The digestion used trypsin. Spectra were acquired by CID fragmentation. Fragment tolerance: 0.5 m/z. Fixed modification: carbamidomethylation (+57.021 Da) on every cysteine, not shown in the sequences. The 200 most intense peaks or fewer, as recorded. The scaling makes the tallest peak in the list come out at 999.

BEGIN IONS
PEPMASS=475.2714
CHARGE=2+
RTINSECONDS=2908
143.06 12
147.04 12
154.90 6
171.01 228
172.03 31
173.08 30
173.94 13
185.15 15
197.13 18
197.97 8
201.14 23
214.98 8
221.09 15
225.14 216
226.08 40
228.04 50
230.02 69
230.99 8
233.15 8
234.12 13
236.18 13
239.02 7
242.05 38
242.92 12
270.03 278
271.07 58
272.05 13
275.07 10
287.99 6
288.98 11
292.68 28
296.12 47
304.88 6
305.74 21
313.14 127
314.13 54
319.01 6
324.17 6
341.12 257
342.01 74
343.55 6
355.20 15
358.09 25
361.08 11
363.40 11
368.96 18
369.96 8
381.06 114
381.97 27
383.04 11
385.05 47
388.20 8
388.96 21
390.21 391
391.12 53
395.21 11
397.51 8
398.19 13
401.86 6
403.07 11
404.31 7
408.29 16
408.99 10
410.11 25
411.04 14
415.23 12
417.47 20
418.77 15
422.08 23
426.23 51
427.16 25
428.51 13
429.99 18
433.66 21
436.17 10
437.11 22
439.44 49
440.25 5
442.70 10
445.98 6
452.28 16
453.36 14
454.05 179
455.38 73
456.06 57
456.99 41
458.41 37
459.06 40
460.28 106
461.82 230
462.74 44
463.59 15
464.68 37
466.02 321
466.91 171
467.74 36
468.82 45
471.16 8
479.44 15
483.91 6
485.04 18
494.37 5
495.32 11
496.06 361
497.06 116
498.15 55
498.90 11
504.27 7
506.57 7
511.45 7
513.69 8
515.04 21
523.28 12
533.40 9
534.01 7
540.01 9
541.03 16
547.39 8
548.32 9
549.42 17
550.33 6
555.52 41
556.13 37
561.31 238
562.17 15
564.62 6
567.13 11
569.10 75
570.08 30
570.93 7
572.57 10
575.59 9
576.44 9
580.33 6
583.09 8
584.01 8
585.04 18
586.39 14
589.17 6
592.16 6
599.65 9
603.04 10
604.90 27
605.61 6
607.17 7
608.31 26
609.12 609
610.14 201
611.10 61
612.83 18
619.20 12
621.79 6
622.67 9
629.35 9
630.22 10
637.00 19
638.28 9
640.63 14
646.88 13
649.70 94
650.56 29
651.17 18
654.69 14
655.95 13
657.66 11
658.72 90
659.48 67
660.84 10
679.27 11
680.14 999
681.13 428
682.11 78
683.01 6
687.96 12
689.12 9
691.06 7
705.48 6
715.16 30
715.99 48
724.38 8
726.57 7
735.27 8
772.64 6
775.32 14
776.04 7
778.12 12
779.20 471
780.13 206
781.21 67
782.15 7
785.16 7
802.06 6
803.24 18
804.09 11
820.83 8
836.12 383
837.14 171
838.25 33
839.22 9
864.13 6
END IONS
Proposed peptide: IGVAIDFSK
Assignment confidence: confident, 99%
Modified residues: none; Monoisotopic mass: 948.5280 Da; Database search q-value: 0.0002; Measured neutral mass: 948.528 Da; Order taken from the database: F7-K9
Assignments: y3+ +FSK at 381.06, y4+ +D at 496.06, y5+ +I at 609.12, y6+ +A at 680.14, y7+ +V at 779.20, y7++ at 390.21, y8+ +G at 836.12, b2+ +IG at 171.01, b3+ +V at 270.03, b4+ +A at 341.12, b5+ +I at 454.05, b6+ +D at 569.10, a3+ at 242.05, p-H2O++ at 466.02, y3+ iso1 at 381.97, y4+ iso1 at 497.06, b6+ iso1 at 570.08, y5+ iso1 at 610.14, y6+ iso1 at 681.13, y7+ iso1 at 780.13, y8+ iso1 at 837.14